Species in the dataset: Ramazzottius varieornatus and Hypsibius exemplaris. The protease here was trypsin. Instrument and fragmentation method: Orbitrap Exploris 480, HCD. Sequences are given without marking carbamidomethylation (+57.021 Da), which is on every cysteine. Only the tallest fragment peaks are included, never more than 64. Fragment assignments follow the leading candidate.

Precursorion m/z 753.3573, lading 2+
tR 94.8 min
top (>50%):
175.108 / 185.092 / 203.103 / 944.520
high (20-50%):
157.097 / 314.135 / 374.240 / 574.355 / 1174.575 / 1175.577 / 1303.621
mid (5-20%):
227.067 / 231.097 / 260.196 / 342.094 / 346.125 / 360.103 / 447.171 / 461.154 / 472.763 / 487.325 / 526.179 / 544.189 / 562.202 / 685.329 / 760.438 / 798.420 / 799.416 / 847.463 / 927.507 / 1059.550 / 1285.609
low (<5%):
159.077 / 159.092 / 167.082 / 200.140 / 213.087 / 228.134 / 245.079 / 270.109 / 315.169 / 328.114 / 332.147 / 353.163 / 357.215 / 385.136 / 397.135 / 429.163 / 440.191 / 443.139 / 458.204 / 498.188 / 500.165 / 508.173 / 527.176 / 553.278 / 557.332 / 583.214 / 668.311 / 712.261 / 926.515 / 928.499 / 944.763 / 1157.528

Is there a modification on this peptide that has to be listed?
No modifications to list.

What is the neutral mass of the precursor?
1504.700 Da, obtained as 2 × (m/z − 1.00728).

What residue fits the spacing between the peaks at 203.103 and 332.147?
Subtraction gives 129.044, which matches the residue mass of glutamate (E) (129.043).

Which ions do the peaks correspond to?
{"260.196": "y2 +IK", "374.240": "y3 +N", "487.325": "y4 +I", "574.355": "y5 +S", "760.438": "y6 +W", "847.463": "y7 +S", "944.520": "y8 +P", "472.763": "y8++", "1059.550": "y9 +D", "1174.575": "y10 +D", "1303.621": "y11 +E", "203.103": "b2 +TT", "332.147": "b3 +E", "447.171": "b4 +D", "562.202": "b5 +D", "357.215": "y3-NH3", "557.332": "y5-NH3", "926.515": "y8-H2O", "1285.609": "y11-H2O", "185.092": "b2-H2O", "314.135": "b3-H2O", "429.163": "b4-H2O", "544.189": "b5-H2O", "175.108": "a2", "200.140": "int IN-CO", "213.087": "int DP", "227.067": "int ED-H2O", "228.134": "int IN", "231.097": "int TE", "245.079": "int ED", "315.169": "int SIN", "328.114": "int DDP", "342.094": "int EDD-H2O", "346.125": "int TED", "360.103": "int EDD", "458.204": "int PSWS", "461.154": "int TEDD", "685.329": "int PSWSIN", "159.092": "Imm-W", "1175.577": "y10 M+1"}

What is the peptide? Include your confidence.
TTEDDPSWSINIK, near certain, 99%

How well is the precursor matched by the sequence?
Calc. m/z 753.3596, error -3.0 ppm.

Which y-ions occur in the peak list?
y2, y3, y4, y5, y6, y7, y8, y9, y10 and y11.

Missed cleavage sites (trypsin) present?
Missed cleavages: none.

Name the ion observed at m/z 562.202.
Assignment for m/z 562.202: b5, i.e. the first 5 residues (TTEDD), charge 1+.